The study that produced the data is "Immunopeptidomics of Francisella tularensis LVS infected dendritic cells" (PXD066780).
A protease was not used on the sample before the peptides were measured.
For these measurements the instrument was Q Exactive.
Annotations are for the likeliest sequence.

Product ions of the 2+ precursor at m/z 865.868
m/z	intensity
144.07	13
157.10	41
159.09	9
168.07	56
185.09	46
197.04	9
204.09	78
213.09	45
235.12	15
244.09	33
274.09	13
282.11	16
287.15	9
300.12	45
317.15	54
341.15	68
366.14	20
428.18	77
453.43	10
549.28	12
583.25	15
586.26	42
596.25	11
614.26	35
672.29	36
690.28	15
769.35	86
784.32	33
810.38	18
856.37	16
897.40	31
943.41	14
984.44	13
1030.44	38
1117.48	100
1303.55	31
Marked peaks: 672.29 y6 | 769.35 y7 +P | 856.37 y8 +S | 943.41 y9 +S | 1030.44 y10 +S | 1117.48 y11 +S | 1303.55 y12 +W | 185.09 b2 +SP | 300.12 b3 +D | 428.18 b4 +Q | 614.26 b5 +W | 282.11 b3-H2O | 596.25 b5-H2O | 690.28 b13-H2O^2 | 157.10 a2 | 586.26 a5 | 213.09 internal-PD | 235.12 internal-PH | 244.09 internal-DQ | 341.15 internal-PDQ | 549.28 internal-PHSNI | 159.09 imm. W
Matches:
* SPDQWSSSSPHSNISD - high, 99%
Calculated mass: 1729.7180 Da
Taxon: Mus musculus
Measured neutral mass: 1729.721 Da
Stretches of unproven order: S1-P2, H11-D16